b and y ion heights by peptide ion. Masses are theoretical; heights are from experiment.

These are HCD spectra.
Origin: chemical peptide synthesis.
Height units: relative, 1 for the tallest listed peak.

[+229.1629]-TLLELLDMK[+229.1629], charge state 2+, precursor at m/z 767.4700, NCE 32
m/z 331.218 (I 0.29) = b(1)
m/z 376.276 (I 0.20) = y(1)
m/z 444.302 (I 0.34) = b(2)
m/z 507.316 (I 1.00) = y(2)
m/z 557.386 (I 0.32) = b(3)
m/z 622.343 (I 0.29) = y(3)
m/z 686.429 (I 0.46) = b(4)
m/z 735.427 (I 0.29) = y(4)
m/z 799.513 (I 0.33) = b(5)
m/z 848.511 (I 0.29) = y(5)
m/z 912.597 (I 0.20) = b(6)
m/z 977.554 (I 0.27) = y(6)
m/z 1027.624 (I 0.65) = b(7)
m/z 1090.638 (I 0.20) = y(7)
m/z 1158.664 (I 0.07) = b(8)
m/z 1203.722 (I 0.17) = y(8)

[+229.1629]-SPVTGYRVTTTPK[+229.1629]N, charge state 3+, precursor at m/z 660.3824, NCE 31
m/z 133.061 (I 0.02) = y(1)
m/z 294.189 (I 0.12) = y(3)²⁺
m/z 317.202 (I 0.93) = b(1)
m/z 344.713 (I 0.05) = y(4)²⁺
m/z 445.761 (I 0.02) = y(6)²⁺
m/z 495.782 (I 0.54) = b(7)²⁺
m/z 513.323 (I 0.16) = b(3)
m/z 545.316 (I 0.10) = b(8)²⁺
m/z 573.346 (I 0.03) = y(8)²⁺
m/z 587.371 (I 0.53) = y(3)
m/z 595.840 (I 0.04) = b(9)²⁺
m/z 614.371 (I 0.11) = b(4)
m/z 646.364 (I 1.00) = b(10)²⁺
m/z 671.393 (I 0.17) = b(5)
m/z 683.388 (I 0.12) = y(10)²⁺
m/z 688.419 (I 0.17) = y(4)
m/z 696.888 (I 0.14) = b(11)²⁺
m/z 733.912 (I 0.04) = y(11)²⁺
m/z 789.467 (I 0.12) = y(5)
m/z 831.972 (I 0.72) = y(13)²⁺
m/z 834.456 (I 0.07) = b(6)
m/z 890.514 (I 0.14) = y(6)
m/z 989.583 (I 0.09) = y(7)

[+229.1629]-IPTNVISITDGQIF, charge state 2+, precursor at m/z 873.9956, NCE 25
m/z 166.086 (I 0.06) = y(1)
m/z 279.170 (I 0.27) = y(2)
m/z 343.254 (I 0.33) = b(1)
m/z 680.325 (I 0.15) = y(6)
m/z 754.466 (I 0.36) = b(5)
m/z 867.550 (I 1.00) = b(6)
m/z 954.582 (I 0.36) = b(7)
m/z 1067.666 (I 0.71) = b(8)
m/z 1168.714 (I 0.26) = b(9)
m/z 1283.741 (I 0.13) = b(10)
m/z 1340.762 (I 0.08) = b(11)
m/z 1468.821 (I 0.23) = b(12)

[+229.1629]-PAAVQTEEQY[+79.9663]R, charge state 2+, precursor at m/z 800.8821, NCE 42
m/z 175.119 (I 0.73) = y(1)
m/z 327.223 (I 0.06) = b(1)
m/z 398.260 (I 0.87) = b(2)
m/z 418.149 (I 0.14) = y(2)
m/z 469.297 (I 1.00) = b(3)
m/z 546.207 (I 0.26) = y(3)
m/z 568.366 (I 0.61) = b(4)
m/z 675.250 (I 0.20) = y(4)
m/z 696.424 (I 0.40) = b(5)
m/z 797.472 (I 0.15) = b(6)
m/z 804.292 (I 0.05) = y(5)
m/z 905.340 (I 0.15) = y(6)
m/z 926.514 (I 0.23) = b(7)
m/z 1055.557 (I 0.20) = b(8)
m/z 1132.467 (I 0.10) = y(8)
m/z 1183.616 (I 0.07) = b(9)
m/z 1203.504 (I 0.14) = y(9)
m/z 1426.645 (I 0.17) = b(10)

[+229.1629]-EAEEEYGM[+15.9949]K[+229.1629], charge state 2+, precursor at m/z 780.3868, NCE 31
m/z 359.213 (I 0.93) = b(1)
m/z 376.276 (I 0.53) = y(1)
m/z 430.250 (I 0.49) = b(2)
m/z 523.311 (I 0.09) = y(2)
m/z 559.292 (I 0.73) = b(3)
m/z 580.333 (I 0.44) = y(3)
m/z 688.335 (I 0.67) = b(4)
m/z 743.396 (I 0.50) = y(4)
m/z 817.378 (I 1.00) = b(5)
m/z 872.439 (I 0.29) = y(5)
m/z 980.441 (I 0.56) = b(6)
m/z 1001.481 (I 0.41) = y(6)
m/z 1037.463 (I 0.24) = b(7)
m/z 1130.524 (I 0.28) = y(7)
m/z 1184.498 (I 0.21) = b(8)
m/z 1201.561 (I 0.42) = y(8)

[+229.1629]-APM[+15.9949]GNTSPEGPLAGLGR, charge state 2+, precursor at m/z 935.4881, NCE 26
m/z 175.119 (I 0.09) = y(1)
m/z 232.140 (I 0.05) = y(2)
m/z 301.207 (I 1.00) = b(1)
m/z 345.224 (I 0.02) = y(3)
m/z 398.260 (I 0.03) = b(2)
m/z 402.246 (I 0.09) = y(4)
m/z 473.283 (I 0.08) = y(5)
m/z 545.295 (I 0.02) = b(3)
m/z 602.317 (I 0.01) = b(4)
m/z 683.420 (I 0.08) = y(7)
m/z 716.360 (I 0.03) = b(5)
m/z 740.441 (I 0.53) = y(8)
m/z 785.388 (I 0.19) = y(16)²⁺
m/z 817.408 (I 0.04) = b(6)
m/z 869.484 (I 0.02) = y(9)
m/z 966.537 (I 0.48) = y(10)
m/z 1053.569 (I 0.22) = y(11)
m/z 1130.535 (I 0.09) = b(9)
m/z 1154.616 (I 0.12) = y(12)
m/z 1187.556 (I 0.05) = b(10)
m/z 1268.659 (I 0.07) = y(13)
m/z 1325.681 (I 0.18) = y(14)
m/z 1397.693 (I 0.01) = b(12)
m/z 1468.730 (I 0.02) = b(13)
m/z 1569.769 (I 0.18) = y(16)

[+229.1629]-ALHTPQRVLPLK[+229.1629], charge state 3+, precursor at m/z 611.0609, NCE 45
m/z 276.179 (I 0.13) = b(3)²⁺
m/z 293.710 (I 0.03) = y(3)²⁺
m/z 301.207 (I 1.00) = b(1)
m/z 326.703 (I 0.09) = b(4)²⁺
m/z 375.229 (I 0.02) = b(5)²⁺
m/z 376.276 (I 0.73) = y(1)
m/z 414.291 (I 0.80) = b(2)
m/z 439.258 (I 0.07) = b(6)²⁺
m/z 477.837 (I 0.02) = y(6)²⁺
m/z 489.360 (I 0.23) = y(2)
m/z 517.309 (I 0.17) = b(7)²⁺
m/z 551.350 (I 0.47) = b(3)
m/z 566.843 (I 0.04) = b(8)²⁺
m/z 586.413 (I 0.94) = y(3)
m/z 590.392 (I 0.08) = y(8)²⁺
m/z 623.385 (I 0.04) = b(9)²⁺
m/z 640.916 (I 0.04) = y(9)²⁺
m/z 652.398 (I 0.33) = b(4)
m/z 699.497 (I 0.21) = y(4)
m/z 709.446 (I 0.04) = y(10)²⁺
m/z 765.988 (I 0.02) = y(11)²⁺
m/z 798.565 (I 0.06) = y(5)
m/z 877.509 (I 0.06) = b(6)
m/z 1179.777 (I 0.07) = y(8)
m/z 1280.825 (I 0.02) = y(9)
m/z 1455.900 (I 0.02) = b(11)

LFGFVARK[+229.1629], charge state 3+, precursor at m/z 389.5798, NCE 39
m/z 261.160 (I 0.03) = b(2)
m/z 302.211 (I 0.04) = y(3)²⁺
m/z 351.745 (I 0.05) = y(4)²⁺
m/z 376.276 (I 0.36) = y(1)
m/z 425.279 (I 0.08) = y(5)²⁺
m/z 453.790 (I 1.00) = y(6)²⁺
m/z 527.324 (I 0.68) = y(7)²⁺
m/z 603.414 (I 0.02) = y(3)

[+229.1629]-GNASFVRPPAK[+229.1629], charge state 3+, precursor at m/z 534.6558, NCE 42
m/z 272.686 (I 0.19) = y(3)²⁺
m/z 287.192 (I 0.11) = b(1)
m/z 321.213 (I 0.21) = y(4)²⁺
m/z 376.276 (I 0.36) = y(1)
m/z 399.263 (I 0.04) = y(5)²⁺
m/z 401.235 (I 0.21) = b(2)
m/z 447.313 (I 0.21) = y(2)
m/z 448.798 (I 0.02) = y(6)²⁺
m/z 472.272 (I 0.26) = b(3)
m/z 481.274 (I 0.26) = b(7)²⁺
m/z 522.332 (I 0.02) = y(7)²⁺
m/z 529.801 (I 0.02) = b(8)²⁺
m/z 544.366 (I 0.71) = y(3)
m/z 559.304 (I 0.59) = b(4)
m/z 565.848 (I 0.03) = y(8)²⁺
m/z 601.366 (I 0.03) = y(9)²⁺
m/z 613.846 (I 0.02) = b(10)²⁺
m/z 641.418 (I 1.00) = y(4)
m/z 658.388 (I 0.03) = y(10)²⁺
m/z 706.372 (I 0.50) = b(5)
m/z 797.519 (I 0.02) = y(5)
m/z 805.441 (I 0.18) = b(6)
m/z 896.588 (I 0.02) = y(6)
m/z 1130.688 (I 0.01) = y(8)
m/z 1226.684 (I 0.01) = b(10)

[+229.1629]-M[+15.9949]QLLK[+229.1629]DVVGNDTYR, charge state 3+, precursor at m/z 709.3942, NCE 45
m/z 175.119 (I 0.87) = y(1)
m/z 338.182 (I 0.19) = y(2)
m/z 377.206 (I 0.05) = b(1)
m/z 439.230 (I 1.00) = y(3)
m/z 505.264 (I 0.05) = b(2)
m/z 554.257 (I 0.09) = y(4)
m/z 602.362 (I 0.08) = b(6)²⁺
m/z 618.348 (I 0.03) = b(3)
m/z 668.300 (I 0.03) = y(5)
m/z 698.375 (I 0.02) = y(10)²⁺
m/z 725.321 (I 0.23) = y(6)
m/z 811.459 (I 0.07) = y(12)²⁺
m/z 824.390 (I 0.21) = y(7)
m/z 875.488 (I 0.04) = y(13)²⁺
m/z 923.458 (I 0.65) = y(8)
m/z 1038.485 (I 0.22) = y(9)
m/z 1395.743 (I 0.05) = y(10)

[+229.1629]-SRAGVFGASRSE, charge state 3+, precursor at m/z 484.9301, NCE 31
m/z 148.060 (I 0.16) = y(1)
m/z 235.092 (I 0.35) = y(2)
m/z 237.155 (I 0.23) = b(2)²⁺
m/z 272.674 (I 0.07) = b(3)²⁺
m/z 301.185 (I 0.07) = b(4)²⁺
m/z 350.719 (I 0.13) = b(5)²⁺
m/z 377.180 (I 0.34) = y(7)²⁺
m/z 424.253 (I 0.17) = b(6)²⁺
m/z 452.764 (I 0.11) = b(7)²⁺
m/z 478.226 (I 0.24) = y(4)
m/z 488.282 (I 0.54) = b(8)²⁺
m/z 531.798 (I 0.28) = b(9)²⁺
m/z 549.263 (I 0.20) = y(5)
m/z 606.284 (I 1.00) = y(6)
m/z 753.353 (I 0.62) = y(7)
m/z 852.421 (I 0.05) = y(8)
m/z 909.442 (I 0.08) = y(9)
m/z 980.480 (I 0.06) = y(10)

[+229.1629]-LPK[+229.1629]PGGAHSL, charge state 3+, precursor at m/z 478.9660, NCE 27
m/z 110.071 (I 0.29) = H immonium
m/z 132.102 (I 0.03) = y(1)
m/z 219.134 (I 0.19) = y(2)
m/z 343.254 (I 0.07) = b(1)
m/z 356.193 (I 0.06) = y(3)
m/z 399.286 (I 0.13) = b(3)²⁺
m/z 476.323 (I 0.02) = b(5)²⁺
m/z 504.834 (I 0.08) = b(6)²⁺
m/z 540.352 (I 1.00) = b(7)²⁺
m/z 546.822 (I 0.08) = y(9)²⁺
m/z 608.882 (I 0.30) = b(8)²⁺
m/z 638.326 (I 0.02) = y(7)
m/z 652.398 (I 0.01) = b(9)²⁺